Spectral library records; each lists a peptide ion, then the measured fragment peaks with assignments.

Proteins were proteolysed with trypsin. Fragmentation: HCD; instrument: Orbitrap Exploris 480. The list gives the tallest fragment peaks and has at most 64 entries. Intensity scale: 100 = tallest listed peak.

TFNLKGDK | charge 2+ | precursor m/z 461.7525
110.071 (23)
112.086 (6)
115.086 (4)
120.080 (20) "immonium F"
129.065 (5)
129.102 (32) "y1-H2O"
130.086 (9) "y1-NH3"
131.081 (3)
136.075 (7)
139.049 (3)
141.065 (4)
147.112 (12) "y1"
157.061 (5)
158.092 (5)
175.071 (5)
175.118 (60)
197.128 (48)
199.179 (3)
200.138 (3)
201.123 (14)
203.066 (17)
209.104 (7)
221.128 (30) "a2"
225.123 (25)
240.133 (3)
248.652 (14)
249.122 (3) "b2"
258.144 (4)
295.149 (5)
306.164 (6)
312.181 (33)
313.178 (3)
316.149 (3)
319.159 (5) "y3"
329.679 (3)
330.179 (6)
337.184 (4)
348.174 (3)
349.682 (14)
363.166 (9) "b3"
366.187 (6)
381.174 (5)
383.214 (100)
393.197 (4)
409.171 (14)
411.227 (4) "y7++"
427.181 (22)
443.236 (3)
444.220 (3)
447.254 (4) "y4"
452.733 (4)
479.270 (3)
496.298 (44)
512.269 (5)
560.333 (4) "y5"
611.324 (28)
657.354 (3) "y6-NH3"
659.346 (4)
674.381 (14) "y6"
680.343 (4)
698.356 (31)
708.338 (3)
711.386 (5)
712.380 (4)
Probability correct: 0.99

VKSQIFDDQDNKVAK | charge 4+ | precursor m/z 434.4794
110.071 (15)
115.086 (8)
120.080 (100) "immonium F"
127.086 (16)
129.090 (5)
129.102 (75) "y1-H2O"
129.114 (4)
130.086 (26) "y1-NH3"
136.075 (66)
147.112 (45) "y1"
155.081 (13)
158.092 (5)
175.118 (91)
185.164 (16)
187.107 (7)
199.180 (7)
213.160 (4)
215.101 (7)
216.098 (13)
218.149 (17) "y2"
226.118 (6)
228.170 (5) "b2"
230.150 (6)
233.164 (27)
235.107 (5)
248.160 (33)
249.159 (52)
256.165 (12)
261.159 (14)
263.101 (6)
264.678 (8)
271.177 (7)
277.155 (6)
317.215 (5) "y3"
329.170 (12)
344.145 (7)
359.192 (12)
372.186 (8)
377.198 (9)
393.208 (7) "y7-NH3++"
400.233 (16)
412.254 (6)
418.244 (22)
443.262 (5) "b4"
459.237 (9) "y8++"
476.268 (13)
477.278 (4)
516.748 (11) "y9++"
528.277 (5)
529.242 (4)
559.355 (5) "y5"
560.284 (8)
590.284 (4) "y10++"
591.296 (61)
618.301 (7)
622.404 (9)
639.313 (5)
657.334 (21)
674.382 (8) "y6"
693.475 (7)
715.348 (13)
721.472 (10)
754.359 (44)
785.414 (5) "y7-NH3"
Probability correct: 0.99

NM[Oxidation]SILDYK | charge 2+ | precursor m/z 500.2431
110.071 (19)
120.080 (100)
129.102 (30) "y1-H2O"
130.086 (15) "y1-NH3"
136.075 (17) "immonium Y"
143.118 (5)
147.112 (35) "y1"
155.117 (5)
158.092 (7)
159.112 (7)
170.092 (16)
173.128 (12)
175.118 (25)
181.060 (23)
182.066 (6)
184.071 (12)
198.088 (5) "b2-CH4SO"
199.181 (5)
201.123 (10)
207.112 (5)
209.055 (7)
235.107 (6)
237.122 (16)
251.066 (6)
253.092 (7)
258.098 (7)
259.627 (8)
260.195 (8)
262.084 (15) "b2"
275.125 (21)
308.134 (17)
310.175 (51) "y2"
317.139 (8)
344.155 (9)
358.144 (6)
361.182 (18)
372.141 (6)
381.185 (4)
391.159 (6)
425.200 (16) "y3"
447.171 (9)
474.269 (9)
478.201 (7)
516.783 (12)
518.246 (6)
531.287 (35)
538.285 (17) "y4"
539.282 (5)
546.239 (13)
607.380 (7)
615.258 (31)
616.250 (11)
616.840 (24)
618.318 (60)
633.268 (16)
651.367 (12) "y5"
694.406 (9)
704.347 (5)
714.329 (12)
732.342 (12)
733.355 (5)
738.400 (16) "y6"
763.430 (8)
765.386 (34)
Probability correct: 0.99

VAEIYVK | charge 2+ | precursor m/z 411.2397
120.080 (7)
129.102 (24) "y1-H2O"
130.085 (18) "y1-NH3"
136.075 (37) "immonium Y"
143.117 (100) "a2"
147.112 (42) "y1"
147.126 (3)
170.044 (2)
171.112 (52) "b2"
171.130 (3)
173.091 (7) "internal AE-CO"
175.117 (2)
183.112 (2)
185.164 (29)
187.070 (5)
197.128 (5)
201.086 (24) "internal AE"
203.102 (4)
213.159 (4)
215.138 (12) "internal EI-CO"
216.136 (3)
225.123 (4) "internal EI-H2O"
228.169 (5) "y2-H2O"
231.096 (8)
234.143 (11)
235.114 (3)
235.143 (12) "internal YV-CO"
243.132 (24) "internal EI"
246.180 (45) "y2"
249.158 (8) "internal IY-CO"
263.137 (8) "internal YV"
277.153 (14) "internal IY"
286.174 (5)
300.154 (6) "b3"
314.169 (46) "internal AEI"
360.190 (2)
361.173 (2)
368.219 (2)
376.220 (4) "internal IYV"
378.167 (2)
381.210 (14)
385.243 (2) "a4"
388.184 (12) "internal EIY-H2O"
406.195 (26) "internal EIY"
409.242 (47) "y3"
413.239 (2) "b4"
434.189 (2)
449.236 (12)
463.218 (5)
477.229 (25) "internal AEIY"
492.235 (2)
505.264 (2) "internal EIYV"
522.325 (30) "y4"
531.275 (2)
548.303 (4) "a5"
576.297 (4) "b5"
611.300 (25)
621.282 (2)
633.355 (12) "y5-H2O"
651.367 (49) "y5"
692.360 (2)
704.395 (2) "y6-H2O"
710.367 (8)
722.404 (85) "y6"
Probability correct: 0.99